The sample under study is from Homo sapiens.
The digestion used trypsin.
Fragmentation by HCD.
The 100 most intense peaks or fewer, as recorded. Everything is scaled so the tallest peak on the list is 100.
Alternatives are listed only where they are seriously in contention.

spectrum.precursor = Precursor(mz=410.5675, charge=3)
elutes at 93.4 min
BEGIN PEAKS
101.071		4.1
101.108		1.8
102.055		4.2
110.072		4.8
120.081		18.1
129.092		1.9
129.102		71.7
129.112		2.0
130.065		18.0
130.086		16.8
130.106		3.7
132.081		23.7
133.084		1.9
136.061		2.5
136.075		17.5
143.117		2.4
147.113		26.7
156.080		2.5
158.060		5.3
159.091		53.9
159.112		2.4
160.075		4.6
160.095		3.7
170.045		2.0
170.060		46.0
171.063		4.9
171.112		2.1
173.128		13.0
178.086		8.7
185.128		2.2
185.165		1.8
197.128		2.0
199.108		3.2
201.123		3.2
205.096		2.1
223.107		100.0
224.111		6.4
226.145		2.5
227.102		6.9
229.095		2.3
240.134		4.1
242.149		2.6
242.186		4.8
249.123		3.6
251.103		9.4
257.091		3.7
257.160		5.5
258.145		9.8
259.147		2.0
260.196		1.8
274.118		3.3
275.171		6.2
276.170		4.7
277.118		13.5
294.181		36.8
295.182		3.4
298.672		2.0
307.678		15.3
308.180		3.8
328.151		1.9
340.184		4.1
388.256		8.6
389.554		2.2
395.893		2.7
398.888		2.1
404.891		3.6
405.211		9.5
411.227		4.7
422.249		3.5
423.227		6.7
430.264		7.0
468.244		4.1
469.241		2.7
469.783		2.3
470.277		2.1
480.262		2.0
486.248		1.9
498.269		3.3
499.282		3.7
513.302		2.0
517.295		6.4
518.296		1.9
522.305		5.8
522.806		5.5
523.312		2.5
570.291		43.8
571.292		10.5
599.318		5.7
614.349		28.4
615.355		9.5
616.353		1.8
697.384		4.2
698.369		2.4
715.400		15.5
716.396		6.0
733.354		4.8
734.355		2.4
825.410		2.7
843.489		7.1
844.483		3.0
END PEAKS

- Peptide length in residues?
  10 residues in total.

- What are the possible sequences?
  WSLKTPEIQK
Confidence: 0.99

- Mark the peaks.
  101.07  immonium Q
101.11  immonium K
102.06  immonium E
129.10  y1-H2O
130.09  y1-NH3
147.11  y1
159.09  immonium W
160.10  immonium W 13C
257.16  y2-H2O
258.15  y2-NH3
259.15  y2-NH3 13C
274.12  b2
275.17  y2
298.67  y5-H2O²⁺
307.68  y5²⁺
308.18  y5²⁺ 13C
328.15  int. TPE
340.18  int. PEI
388.26  y3
404.89  p-NH3³⁺
422.25  y7²⁺
430.26  int. SLKT
468.24  int. PEIQ
469.78  y8-H2O²⁺
470.28  y8-NH3²⁺
498.27  b4-NH3
499.28  y4-H2O
513.30  y9-H2O²⁺
517.30  y4
518.30  y4 13C
522.31  y9²⁺
522.81  y9²⁺ 13C
523.31  y9²⁺ 13C2
599.32  b5-NH3
614.35  y5
615.36  y5 13C
616.35  y5 13C2
697.38  y6-H2O
698.37  y6-NH3
715.40  y6
825.41  b7-NH3
843.49  y7

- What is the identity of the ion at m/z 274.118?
  At m/z 274.118: b2, corresponding to the first 2 residues (WS), charge 1+.

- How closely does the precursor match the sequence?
  The mass error is -0.7 ppm, as the calculated m/z is 410.5678.